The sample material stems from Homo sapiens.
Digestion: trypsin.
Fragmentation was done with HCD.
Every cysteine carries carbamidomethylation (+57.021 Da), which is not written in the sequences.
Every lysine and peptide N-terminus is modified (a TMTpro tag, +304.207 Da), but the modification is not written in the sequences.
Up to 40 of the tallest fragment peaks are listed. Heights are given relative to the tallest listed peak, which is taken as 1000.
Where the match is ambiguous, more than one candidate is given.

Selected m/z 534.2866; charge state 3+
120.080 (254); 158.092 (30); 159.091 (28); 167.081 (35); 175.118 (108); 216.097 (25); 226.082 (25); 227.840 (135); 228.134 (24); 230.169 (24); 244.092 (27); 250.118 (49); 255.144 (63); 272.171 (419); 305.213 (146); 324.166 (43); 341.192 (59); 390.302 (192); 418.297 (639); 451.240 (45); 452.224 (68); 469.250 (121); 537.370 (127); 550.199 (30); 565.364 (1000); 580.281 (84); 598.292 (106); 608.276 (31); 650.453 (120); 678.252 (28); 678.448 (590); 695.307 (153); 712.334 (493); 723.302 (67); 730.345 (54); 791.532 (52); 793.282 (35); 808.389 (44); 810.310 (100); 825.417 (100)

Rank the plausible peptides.
LFLINEQS(ph)PR (secure, 99%)

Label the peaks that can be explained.
175.118 = y1, 272.171 = y2, 810.310 = y6, 418.297 = b1, 565.364 = b2, 678.448 = b3, 791.532 = b4, 158.092 = y1-17, 255.144 = y2-17, 341.192 = y3-98, 469.250 = y4-98, 550.199 = y4-17, 598.292 = y5-98, 678.252 = y5-18, 712.334 = y6-98, 793.282 = y6-17, 825.417 = y7-98, 390.302 = a1, 537.370 = a2, 650.453 = a3, 216.097 = internal-NE-28, 226.082 = internal-NE-18, 228.134 = internal-IN, 244.092 = internal-NE, 120.080 = immonium F, 305.213 = tag ion